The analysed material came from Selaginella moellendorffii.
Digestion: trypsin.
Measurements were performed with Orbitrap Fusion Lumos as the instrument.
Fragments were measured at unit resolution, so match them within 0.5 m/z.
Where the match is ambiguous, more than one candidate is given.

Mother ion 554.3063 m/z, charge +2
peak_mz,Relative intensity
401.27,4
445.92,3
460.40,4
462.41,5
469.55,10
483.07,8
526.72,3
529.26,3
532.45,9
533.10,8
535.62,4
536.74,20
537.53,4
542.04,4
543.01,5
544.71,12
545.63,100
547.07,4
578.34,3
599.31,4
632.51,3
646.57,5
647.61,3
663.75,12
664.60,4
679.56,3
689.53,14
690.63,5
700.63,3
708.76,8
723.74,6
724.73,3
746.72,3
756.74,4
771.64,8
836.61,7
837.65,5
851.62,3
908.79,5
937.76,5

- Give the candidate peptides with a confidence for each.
  GLTFGAVEVSK
Reliability: near certain
Competing matches: none

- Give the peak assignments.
  462.41  y4
632.51  y6
689.53  y7
836.61  y8
937.76  y9
469.55  y9^2
646.57  b7
401.27  b4-H2O
545.63  precursor-H2O^2
647.61  b7 M+1
690.63  y7 M+1
837.65  y8 M+1

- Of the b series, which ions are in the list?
  b7.

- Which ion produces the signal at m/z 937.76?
  The ion at m/z 937.76 is y9, corresponding to the last 9 residues (TFGAVEVSK), charge 1+.